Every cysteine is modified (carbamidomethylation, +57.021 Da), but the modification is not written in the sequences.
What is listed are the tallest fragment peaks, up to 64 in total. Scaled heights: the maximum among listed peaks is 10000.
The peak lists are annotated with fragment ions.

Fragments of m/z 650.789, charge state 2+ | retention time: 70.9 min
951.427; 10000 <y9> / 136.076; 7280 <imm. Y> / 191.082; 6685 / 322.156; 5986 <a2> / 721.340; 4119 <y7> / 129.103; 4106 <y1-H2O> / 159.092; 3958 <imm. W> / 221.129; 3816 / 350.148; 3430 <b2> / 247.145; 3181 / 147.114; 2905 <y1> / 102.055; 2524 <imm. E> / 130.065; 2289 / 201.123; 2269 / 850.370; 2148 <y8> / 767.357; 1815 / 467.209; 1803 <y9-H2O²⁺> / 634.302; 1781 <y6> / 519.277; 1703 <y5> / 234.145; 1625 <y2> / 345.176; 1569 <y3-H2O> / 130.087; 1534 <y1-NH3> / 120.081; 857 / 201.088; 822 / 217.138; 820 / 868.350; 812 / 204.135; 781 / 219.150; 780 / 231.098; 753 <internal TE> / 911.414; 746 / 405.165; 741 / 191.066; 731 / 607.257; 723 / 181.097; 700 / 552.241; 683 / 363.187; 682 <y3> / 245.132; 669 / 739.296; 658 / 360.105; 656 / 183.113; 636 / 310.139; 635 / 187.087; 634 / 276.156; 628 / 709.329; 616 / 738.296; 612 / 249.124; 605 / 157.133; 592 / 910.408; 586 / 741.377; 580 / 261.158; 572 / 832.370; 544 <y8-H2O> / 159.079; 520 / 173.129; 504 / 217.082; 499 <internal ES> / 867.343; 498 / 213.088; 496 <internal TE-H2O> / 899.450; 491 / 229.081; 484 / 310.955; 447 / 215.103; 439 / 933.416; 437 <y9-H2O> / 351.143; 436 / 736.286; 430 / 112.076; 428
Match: YWTESN(deam)GVESK - high
Modified residues: deamidation on N6
Formula: C57H81N13O22
Intensity explained: 58%
Bond coverage: 8 of 10
Taxon: Homo sapiens
Neutral mass: 1299.563 Da
Residues the ladder does not order: Y1-W2, G7-V8

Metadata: Sample origin: Homo sapiens. Proteins were digested with trypsin. Fragmentation technique: HCD.